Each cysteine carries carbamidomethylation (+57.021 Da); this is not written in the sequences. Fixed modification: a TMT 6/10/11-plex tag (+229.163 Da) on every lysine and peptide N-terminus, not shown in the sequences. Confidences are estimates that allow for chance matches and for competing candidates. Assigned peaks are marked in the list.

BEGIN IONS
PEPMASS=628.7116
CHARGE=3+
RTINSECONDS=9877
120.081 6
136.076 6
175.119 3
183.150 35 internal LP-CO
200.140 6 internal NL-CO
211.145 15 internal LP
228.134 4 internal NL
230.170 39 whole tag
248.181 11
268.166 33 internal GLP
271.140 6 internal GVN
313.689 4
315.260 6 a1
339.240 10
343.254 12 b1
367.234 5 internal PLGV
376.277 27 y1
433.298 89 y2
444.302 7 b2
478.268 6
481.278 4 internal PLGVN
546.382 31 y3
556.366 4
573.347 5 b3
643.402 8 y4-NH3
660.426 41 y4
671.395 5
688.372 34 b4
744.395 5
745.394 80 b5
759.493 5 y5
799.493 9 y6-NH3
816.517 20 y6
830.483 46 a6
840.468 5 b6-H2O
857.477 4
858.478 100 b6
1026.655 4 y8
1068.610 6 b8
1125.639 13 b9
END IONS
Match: LTEDGLPLGVNLGK (0.99)
Chemical formula: C79[13C]8H148N18[15N]2O25 | Precursor mass error: -0.2 ppm | Bonds covered: 12 of 13 | From protein: Dihydroorotate dehydrogenase (quinone), mitochondrial (DHODH, Q02127) | Residues: 170-183 | Stretches of unproven order: P7-L8

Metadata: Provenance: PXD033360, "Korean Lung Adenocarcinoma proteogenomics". organism=Homo sapiens. The proteins had been digested by trypsin. Spectra were acquired by HCD fragmentation; the instrument was Q Exactive.